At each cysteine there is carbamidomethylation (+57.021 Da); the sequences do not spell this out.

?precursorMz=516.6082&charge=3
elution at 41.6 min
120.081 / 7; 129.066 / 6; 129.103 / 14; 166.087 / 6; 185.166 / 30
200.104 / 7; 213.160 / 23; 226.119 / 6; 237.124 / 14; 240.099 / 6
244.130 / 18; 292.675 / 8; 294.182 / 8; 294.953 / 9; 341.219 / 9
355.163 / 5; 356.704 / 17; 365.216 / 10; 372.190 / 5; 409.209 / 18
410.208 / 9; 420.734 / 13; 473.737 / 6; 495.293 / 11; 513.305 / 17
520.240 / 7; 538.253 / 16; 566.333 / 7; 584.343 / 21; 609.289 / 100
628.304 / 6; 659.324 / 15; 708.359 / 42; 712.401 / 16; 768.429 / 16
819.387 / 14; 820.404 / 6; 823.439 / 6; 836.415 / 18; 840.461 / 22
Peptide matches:
* LVQTAAQQVAEDKF	99%
Theoretical neutral mass: 1546.7991 Da
Protein match: Protein Hikeshi (HIKESHI, Q53FT3)
Location: 10-23
Assignments:
y1	166.087
y2	294.182
y3	409.209
y4	538.253
y5	609.289
y6	708.359
y7	836.415
b2	213.160
b3	341.219
b5	513.305
b6	584.343
b7	712.401
b8	840.461
y4-H2O	520.240
y7-NH3	819.387
y8-H2O^2+	473.737
y12-H2O^2+	659.324
b5-H2O	495.293
b6-H2O	566.333
b8-NH3	823.439
a2	185.166
internal AQ	200.104
internal DK	244.130
internal QTAA	372.190
Imm-F	120.081

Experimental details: Derived from Homo sapiens. Fragmentation by HCD.